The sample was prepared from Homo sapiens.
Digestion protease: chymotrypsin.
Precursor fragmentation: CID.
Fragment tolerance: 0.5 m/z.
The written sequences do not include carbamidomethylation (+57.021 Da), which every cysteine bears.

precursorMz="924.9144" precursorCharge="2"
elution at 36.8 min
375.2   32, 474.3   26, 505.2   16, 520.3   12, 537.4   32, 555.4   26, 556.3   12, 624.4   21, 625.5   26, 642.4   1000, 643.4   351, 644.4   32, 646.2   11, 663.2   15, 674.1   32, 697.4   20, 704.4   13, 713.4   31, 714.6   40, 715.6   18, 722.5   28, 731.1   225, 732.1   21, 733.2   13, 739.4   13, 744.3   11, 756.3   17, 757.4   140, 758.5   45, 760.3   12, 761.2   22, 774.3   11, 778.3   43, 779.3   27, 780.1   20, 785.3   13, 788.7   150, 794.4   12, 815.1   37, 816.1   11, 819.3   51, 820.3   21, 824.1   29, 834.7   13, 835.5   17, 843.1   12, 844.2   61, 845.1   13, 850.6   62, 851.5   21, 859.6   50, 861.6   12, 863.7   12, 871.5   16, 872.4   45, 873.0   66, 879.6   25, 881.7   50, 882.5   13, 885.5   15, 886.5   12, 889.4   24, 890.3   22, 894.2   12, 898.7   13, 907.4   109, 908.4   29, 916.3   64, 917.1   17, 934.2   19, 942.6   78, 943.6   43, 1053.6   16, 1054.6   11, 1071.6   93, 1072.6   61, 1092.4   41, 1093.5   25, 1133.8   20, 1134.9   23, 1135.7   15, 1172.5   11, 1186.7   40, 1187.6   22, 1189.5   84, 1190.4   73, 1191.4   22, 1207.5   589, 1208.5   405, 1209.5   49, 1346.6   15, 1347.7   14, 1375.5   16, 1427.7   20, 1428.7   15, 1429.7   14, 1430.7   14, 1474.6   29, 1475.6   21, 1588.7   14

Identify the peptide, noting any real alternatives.
SWDNCDEGKDPAVIRS
Confidence in the match: 99%

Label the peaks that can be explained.
y3 (375.2); y4 (474.3); y6-H2O (624.4); y6-NH3 (625.5); y6 (642.4); y6 iso1 (643.4); y12++ (674.1); y13++ (731.1); y7 (757.4); y7 iso1 (758.5); b6-NH3 (761.2); b6 (778.3); b6 iso1 (779.3); y14++ (788.7); b7-H2O (889.4); b7 (907.4); b7 iso1 (908.4); y9 (942.6); y9 iso1 (943.6); y10 (1071.6); y10 iso1 (1072.6); b9 (1092.4); b9 iso1 (1093.5); y11 (1186.7); y11 iso1 (1187.6); b10-H2O (1189.5); b10 (1207.5); b10 iso1 (1208.5); b13 (1474.6); b13 iso1 (1475.6)

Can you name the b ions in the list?
b6, b7, b9, b10 and b13.

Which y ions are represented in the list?
y3, y4, y6, y7, y9, y10, y11, y12, y13 and y14.

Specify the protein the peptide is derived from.
Ganglioside GM2 activator (GM2A, P17900), residues 35 to 50.

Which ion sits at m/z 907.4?
m/z 907.4 represents b7, namely the first 7 residues (SWDNCDE), charge 1+.